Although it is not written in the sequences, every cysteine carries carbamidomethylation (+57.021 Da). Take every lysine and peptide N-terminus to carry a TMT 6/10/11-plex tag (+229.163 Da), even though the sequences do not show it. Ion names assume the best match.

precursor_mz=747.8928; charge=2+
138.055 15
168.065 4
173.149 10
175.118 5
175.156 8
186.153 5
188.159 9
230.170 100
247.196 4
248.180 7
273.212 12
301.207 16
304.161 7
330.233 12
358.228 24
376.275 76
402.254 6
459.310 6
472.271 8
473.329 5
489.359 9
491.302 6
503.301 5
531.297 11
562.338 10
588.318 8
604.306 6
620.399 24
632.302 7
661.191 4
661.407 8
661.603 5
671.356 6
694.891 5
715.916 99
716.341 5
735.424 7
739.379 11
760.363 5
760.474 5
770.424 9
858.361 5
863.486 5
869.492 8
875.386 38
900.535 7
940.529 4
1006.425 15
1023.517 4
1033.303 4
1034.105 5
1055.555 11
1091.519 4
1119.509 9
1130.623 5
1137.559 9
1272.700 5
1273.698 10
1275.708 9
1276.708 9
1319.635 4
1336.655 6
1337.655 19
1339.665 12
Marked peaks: whole tag (230.170), a1 (330.233), b1 (358.228), y1 (376.275), b2 (472.271), y2 (489.359), a3 (604.306), y3 (620.399), b3 (632.302), y4 (735.424), precursor-NH3++ (739.379), b4 (760.363), b5-NH3 (858.361), y5 (863.486), b5 (875.386), b6 (1006.425), y6 (1023.517), a7 (1091.519), b7 (1119.509), y7 (1137.559)
Leading candidate: QNCQDMIK (confident)
Monoisotopic mass: 1493.7736 Da
Cleavages seen: 7 of 7
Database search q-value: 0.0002
Organism: Mus musculus
Observed mass: 1493.771 Da
Residues whose order the peaks leave open: none

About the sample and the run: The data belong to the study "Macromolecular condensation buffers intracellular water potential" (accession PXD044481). The biological material was derived from Mus musculus. The sample was digested using trypsin. MS/MS on Q Exactive, fragmentation by HCD.